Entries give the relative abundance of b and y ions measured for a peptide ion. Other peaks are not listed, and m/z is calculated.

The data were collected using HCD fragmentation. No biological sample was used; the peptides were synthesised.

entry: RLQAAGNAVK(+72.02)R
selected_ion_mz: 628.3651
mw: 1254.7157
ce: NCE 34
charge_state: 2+
Mz: [175.119, 375.235, 391.717, 398.251, 540.325, 545.341, 711.390, 716.405, 782.427, 787.442, 858.479, 881.495, 986.538, 1081.611, 1099.622]
rel_int: [100.0, 7.1, 12.0, 12.4, 11.2, 8.8, 19.8, 12.9, 43.6, 21.4, 45.4, 98.5, 37.3, 62.2, 64.3]
annotation: ["y1", "y2", "b8 2+", "b3", "b5", "y4", "b7", "y6", "b8", "y7", "y8", "b9", "y9", "b10", "y10"]

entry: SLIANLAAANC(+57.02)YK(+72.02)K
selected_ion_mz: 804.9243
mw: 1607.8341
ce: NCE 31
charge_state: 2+
Mz: [147.113, 201.123, 314.207, 347.229, 385.245, 499.287, 510.292, 612.372, 670.323, 683.409, 754.446, 761.408, 825.483, 939.526]
rel_int: [39.5, 100.0, 62.0, 28.4, 13.3, 16.4, 20.1, 25.8, 1.0, 0.7, 0.6, 0.4, 0.4, 1.2]
annotation: ["y1", "b2", "b3", "y2", "b4", "b5", "y3", "b6", "y4", "b7", "b8", "y13 2+", "b9", "b10"]

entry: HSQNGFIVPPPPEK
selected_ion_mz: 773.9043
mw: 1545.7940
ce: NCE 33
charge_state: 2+
Mz: [147.113, 225.098, 276.155, 353.157, 373.208, 392.690, 442.225, 467.200, 470.261, 490.751, 524.221, 567.314, 664.366, 671.290, 763.435, 784.374, 876.519, 883.442, 980.495, 1023.587, 1077.548, 1080.609, 1194.652, 1322.710, 1409.742]
rel_int: [6.3, 26.4, 1.6, 3.8, 17.9, 6.5, 7.2, 3.2, 64.2, 3.9, 2.7, 41.6, 100.0, 17.2, 7.1, 29.7, 2.0, 51.3, 4.5, 1.4, 4.1, 3.7, 4.1, 4.1, 4.2]
annotation: ["y1", "b2", "y2", "b3", "y3", "b7 2+", "b8 2+", "b4", "y4", "b9 2+", "b5", "y5", "y6", "b6", "y7", "b7", "y8", "b8", "b9", "y9", "b10", "y10", "y11", "y12", "y13"]

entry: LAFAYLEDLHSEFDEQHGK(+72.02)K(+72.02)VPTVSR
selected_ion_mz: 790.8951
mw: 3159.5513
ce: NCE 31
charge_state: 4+
Mz: [175.119, 185.128, 280.164, 332.197, 403.234, 462.267, 558.325, 559.320, 566.297, 587.301, 626.854, 634.318, 658.388, 679.381, 709.015, 746.710, 755.405, 768.359, 812.918, 828.066, 858.504, 865.761, 886.452, 920.115, 943.794, 950.974, 954.936, 967.143, 992.817, 994.490, 1016.496, 1023.466, 1051.976, 1058.620, 1063.019, 1115.642, 1119.561, 1173.594, 1177.075, 1241.596, 1252.701, 1298.138, 1301.627, 1379.670, 1624.829, 1771.897]
rel_int: [85.1, 100.0, 9.7, 60.9, 14.1, 2.8, 12.8, 76.5, 33.8, 33.6, 39.5, 12.6, 42.2, 15.6, 27.2, 29.2, 15.6, 11.4, 20.0, 50.6, 29.6, 64.5, 33.1, 25.5, 27.7, 24.6, 2.7, 4.1, 60.5, 59.2, 31.9, 7.6, 11.6, 9.8, 67.9, 22.6, 9.6, 7.5, 9.9, 14.4, 13.6, 12.4, 10.2, 8.6, 8.6, 4.8]
annotation: ["y1", "b2", "y5 2+", "b3", "b4", "y4", "y9 2+", "y5", "b5", "b10 2+", "y10 2+", "y15 3+", "y6", "b6", "y17 3+", "y18 3+", "y12 2+", "b19 3+", "y13 2+", "y20 3+", "y7", "y21 3+", "y14 2+", "y22 3+", "y23 3+", "y15 2+", "b16 2+", "b24 3+", "y24 3+", "y16 2+", "y25 3+", "b17 2+", "b18 2+", "y8", "y17 2+", "y9", "y18 2+", "b10", "y19 2+", "y20 2+", "y10", "y21 2+", "b21 2+", "y22 2+", "y13", "y14"]

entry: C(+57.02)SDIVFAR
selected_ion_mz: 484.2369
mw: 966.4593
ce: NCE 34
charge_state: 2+
Mz: [175.119, 246.156, 248.070, 363.097, 393.224, 476.181, 492.293, 605.377, 720.404, 807.436]
rel_int: [46.8, 15.2, 21.5, 54.5, 64.4, 3.5, 100.0, 67.3, 93.2, 56.8]
annotation: ["y1", "y2", "b2", "b3", "y3", "b4", "y4", "y5", "y6", "y7"]